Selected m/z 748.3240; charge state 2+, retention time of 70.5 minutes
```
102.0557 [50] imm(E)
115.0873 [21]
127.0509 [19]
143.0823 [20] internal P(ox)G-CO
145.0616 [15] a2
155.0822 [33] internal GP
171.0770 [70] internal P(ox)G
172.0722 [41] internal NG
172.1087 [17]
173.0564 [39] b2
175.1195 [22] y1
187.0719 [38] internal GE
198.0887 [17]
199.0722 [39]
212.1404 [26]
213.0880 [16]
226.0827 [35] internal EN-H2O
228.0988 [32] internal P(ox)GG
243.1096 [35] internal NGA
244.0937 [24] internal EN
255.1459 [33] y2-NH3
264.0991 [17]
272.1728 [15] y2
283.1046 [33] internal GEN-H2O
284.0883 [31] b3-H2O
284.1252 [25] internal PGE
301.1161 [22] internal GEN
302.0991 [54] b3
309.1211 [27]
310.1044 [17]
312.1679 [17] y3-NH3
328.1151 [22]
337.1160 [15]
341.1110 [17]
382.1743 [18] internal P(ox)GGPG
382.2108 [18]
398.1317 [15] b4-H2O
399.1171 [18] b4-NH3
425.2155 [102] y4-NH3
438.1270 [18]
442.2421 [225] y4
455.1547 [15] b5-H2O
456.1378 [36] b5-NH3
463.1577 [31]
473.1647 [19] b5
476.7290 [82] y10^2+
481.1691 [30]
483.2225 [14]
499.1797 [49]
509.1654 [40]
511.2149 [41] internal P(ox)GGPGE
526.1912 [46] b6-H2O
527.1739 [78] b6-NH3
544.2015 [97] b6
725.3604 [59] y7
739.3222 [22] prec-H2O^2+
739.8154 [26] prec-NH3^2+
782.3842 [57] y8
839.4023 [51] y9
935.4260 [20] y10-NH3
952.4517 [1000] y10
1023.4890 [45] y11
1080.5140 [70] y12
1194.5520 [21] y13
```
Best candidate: DGENGAP(ox)GGPGEP(ox)GPR (0.75)
Neutral mass: 1494.633 Da

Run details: The biological source of the sample is Brugia malayi. The sample: material: whole worms; time: adult male; treatment: PNGase F deglycosylation in 18O water; extract: total tryptic peptides (no enrichment). The protease used was trypsin. Instrument for these spectra: Q Exactive.